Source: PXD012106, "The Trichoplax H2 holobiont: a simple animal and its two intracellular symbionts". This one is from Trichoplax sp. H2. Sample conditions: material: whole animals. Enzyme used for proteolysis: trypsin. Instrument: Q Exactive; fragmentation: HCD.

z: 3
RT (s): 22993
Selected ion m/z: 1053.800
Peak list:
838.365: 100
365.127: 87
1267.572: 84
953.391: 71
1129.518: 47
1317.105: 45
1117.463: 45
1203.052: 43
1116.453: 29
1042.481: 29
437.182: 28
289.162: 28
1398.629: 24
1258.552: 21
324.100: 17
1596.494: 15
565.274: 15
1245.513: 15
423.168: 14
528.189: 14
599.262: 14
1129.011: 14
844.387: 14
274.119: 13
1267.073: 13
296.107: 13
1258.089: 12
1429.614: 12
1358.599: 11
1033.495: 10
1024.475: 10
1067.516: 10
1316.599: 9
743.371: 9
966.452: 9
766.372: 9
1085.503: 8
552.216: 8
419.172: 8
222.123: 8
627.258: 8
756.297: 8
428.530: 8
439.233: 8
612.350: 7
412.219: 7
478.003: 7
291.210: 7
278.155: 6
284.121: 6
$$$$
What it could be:
1) GFC(cam)YVEFSSPEGLKEALEYN(deam)GSEFENR (confidence 0.99)
Formula: C140H199N33O49S
Theoretical neutral mass: 3158.3815 Da
Intensity explained: 50%
Bonds covered: 14 of 26
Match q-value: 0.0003
Neutral mass: 3158.378 Da
Order taken from the database: G1-C3, S9-E15, G21-E23, F24-E25, N26-R27
Peak assignments:
284.121: internal-PEG
289.162: y(2)
296.107: internal-C(cam)Y-CO
324.100: internal-C(cam)Y
365.127: b(3)
423.168: internal-C(cam)YV
528.189: b(4)
565.274: y(4)
599.262: a(5)
627.258: b(5)
756.297: b(6)
838.365: y(7)
953.391: y(8)
1085.503: y(19)(2+)
1116.453: y(9)
1129.011: y(20)(2+)
1245.513: y(10)
1258.552: y(22)-NH3(2+)
1267.073: y(22)(2+)
1316.599: y(23)(2+)
1358.599: y(11)
1429.614: y(12)